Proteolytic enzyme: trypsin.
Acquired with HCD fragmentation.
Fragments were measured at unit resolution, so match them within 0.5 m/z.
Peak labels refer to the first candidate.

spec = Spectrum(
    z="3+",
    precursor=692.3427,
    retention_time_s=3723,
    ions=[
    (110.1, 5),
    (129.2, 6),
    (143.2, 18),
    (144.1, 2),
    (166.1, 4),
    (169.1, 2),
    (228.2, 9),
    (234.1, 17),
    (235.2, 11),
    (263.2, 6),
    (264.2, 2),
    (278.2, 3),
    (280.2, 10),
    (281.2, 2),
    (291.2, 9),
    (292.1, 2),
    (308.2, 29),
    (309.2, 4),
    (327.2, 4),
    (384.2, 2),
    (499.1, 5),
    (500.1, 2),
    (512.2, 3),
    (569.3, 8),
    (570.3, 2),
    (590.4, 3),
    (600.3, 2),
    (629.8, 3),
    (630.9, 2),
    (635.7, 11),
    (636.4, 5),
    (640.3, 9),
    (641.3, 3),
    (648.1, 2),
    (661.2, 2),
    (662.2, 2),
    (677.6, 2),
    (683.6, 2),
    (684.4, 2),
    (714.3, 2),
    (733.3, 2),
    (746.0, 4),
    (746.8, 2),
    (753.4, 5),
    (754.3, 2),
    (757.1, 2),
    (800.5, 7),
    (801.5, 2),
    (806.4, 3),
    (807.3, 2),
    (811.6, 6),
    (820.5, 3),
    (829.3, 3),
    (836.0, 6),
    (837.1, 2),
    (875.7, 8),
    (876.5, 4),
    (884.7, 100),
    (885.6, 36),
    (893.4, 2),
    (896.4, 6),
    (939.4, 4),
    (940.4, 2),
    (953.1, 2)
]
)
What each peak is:
884.7,y(17)(2+)
308.2,b(2)
635.7,y(11)(2+)
280.2,a(2)
640.3,y(6)
569.3,y(5)
875.7,y(17)-H2O(2+)
800.5,y(15)(2+)
836.0,y(16)(2+)
110.1,imm. H
753.4,y(7)
939.4,y(8)
641.3,y(6) iso1
512.2,y(4)
806.4,b(8)
278.2,y(2)
940.4,y(8) iso1
570.3,y(5) iso1
754.3,y(7) iso1
807.3,b(8) iso1
893.4,b(9)
What it could be:
  LH[+57.0215]PASGADSKDWLAGPHMK, 45%
  [+57.0215]-LHPASGADSKDWLAGPHMK, 40%
The doubt is over which residue is modified.
Measured neutral mass: 2074.006 Da